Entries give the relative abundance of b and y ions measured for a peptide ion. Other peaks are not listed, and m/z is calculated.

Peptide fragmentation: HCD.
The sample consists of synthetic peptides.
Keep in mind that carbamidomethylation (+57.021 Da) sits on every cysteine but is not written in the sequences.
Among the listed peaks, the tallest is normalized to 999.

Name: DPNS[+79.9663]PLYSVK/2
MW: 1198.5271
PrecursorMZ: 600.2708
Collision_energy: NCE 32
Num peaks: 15
147.113 779 y1
213.087 230 b2
246.181 240 y2
327.130 70 b3
333.213 769 y3
353.710 90 y6(2+)
494.128 40 b4
496.277 639 y4
542.757 639 y9(2+)
609.361 200 y5
704.265 90 b6
706.413 999 y6
867.328 70 b7
873.412 220 y7
987.455 160 y8

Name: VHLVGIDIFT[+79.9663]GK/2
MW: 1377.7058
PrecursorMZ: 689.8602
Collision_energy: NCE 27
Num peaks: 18
147.113 40 y1
204.134 70 y2
237.135 999 b2
350.219 719 b3
385.148 30 y3
449.287 260 b4
506.309 70 b5
532.217 40 y4
619.393 80 b6
640.326 320 y11(2+)
645.301 50 y5
734.420 100 b7
760.328 100 y6
847.504 60 b8
930.433 400 y8
994.572 60 b9
1029.502 440 y9
1142.586 609 y10

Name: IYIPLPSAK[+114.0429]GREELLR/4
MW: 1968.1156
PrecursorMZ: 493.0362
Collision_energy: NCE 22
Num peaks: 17
175.119 20 y1
277.155 440 b2
390.239 120 b3
436.751 20 y7(2+)
457.256 649 y11(3+)
487.292 220 b4
494.951 40 y12(3+)
527.302 709 y13(3+)
557.820 50 y8(2+)
561.314 20 b14(3+)
564.997 829 y14(3+)
593.339 110 y9(2+)
600.376 80 b5
619.351 50 y15(3+)
636.855 210 y10(2+)
685.381 999 y11(2+)
790.449 300 y13(2+)

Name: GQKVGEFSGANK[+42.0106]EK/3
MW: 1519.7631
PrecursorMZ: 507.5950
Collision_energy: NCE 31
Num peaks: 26
147.113 70 y1
186.087 150 b2
276.155 80 y2
280.656 10 y4(2+)
300.161 40 b6(2+)
314.182 30 b3
316.174 30 y5(2+)
344.685 30 y6(2+)
388.201 110 y7(2+)
413.251 60 b4
417.211 20 b8(2+)
446.261 180 y3
461.735 20 y8(2+)
470.272 30 b5
560.304 490 y4
599.315 260 b6
631.341 320 y5
668.349 260 y12(2+)
688.362 999 y6
746.383 130 b7
775.394 649 y7
833.415 20 b8
890.437 40 b9
922.463 70 y8
1108.527 50 y10
1207.595 20 y11

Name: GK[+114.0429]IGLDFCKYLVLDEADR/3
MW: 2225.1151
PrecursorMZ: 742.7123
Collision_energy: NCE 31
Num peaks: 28
175.119 310 y1
290.146 70 y2
300.167 619 b2
361.183 130 y3
413.251 519 b3
470.272 50 b4
490.226 440 y4
583.356 100 b5
605.253 559 y5
611.327 80 y10(2+)
648.824 110 b10(2+)
698.383 90 b6
705.366 190 b11(2+)
718.337 999 y6
754.900 60 b12(2+)
764.877 100 y12(2+)
817.405 949 y7
822.390 160 y13(2+)
845.452 50 b7
878.932 90 y14(2+)
907.443 679 y15(2+)
930.489 579 y8
963.985 699 y16(2+)
1005.482 70 b8
1093.552 519 y9
1133.577 30 b9
1221.647 140 y10
1381.678 60 y11

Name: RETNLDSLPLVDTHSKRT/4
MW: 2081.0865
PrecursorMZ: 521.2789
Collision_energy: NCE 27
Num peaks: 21
120.066 10 y1
307.666 20 b5(2+)
365.204 20 y6(2+)
385.216 240 y10(3+)
408.696 40 b7(2+)
422.717 10 y7(2+)
472.251 80 y8(2+)
491.294 10 y4
501.242 130 b4
528.793 70 y9(2+)
577.320 999 y10(2+)
614.326 60 b5
628.353 20 y5
633.862 30 y11(2+)
677.378 80 y12(2+)
729.353 60 b6
734.891 40 y13(2+)
816.385 170 b7
844.427 30 y7
929.469 60 b8
943.496 30 y8

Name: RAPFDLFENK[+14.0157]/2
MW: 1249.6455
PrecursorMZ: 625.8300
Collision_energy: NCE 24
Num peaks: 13
161.128 110 y1
228.146 50 b2
275.171 999 y2
404.214 40 y3
512.261 30 y8(2+)
587.294 909 b5
664.366 819 y5
700.378 110 b6
847.446 110 b7
976.489 999 b8
1023.515 90 y8
1090.532 150 b9
1094.552 110 y9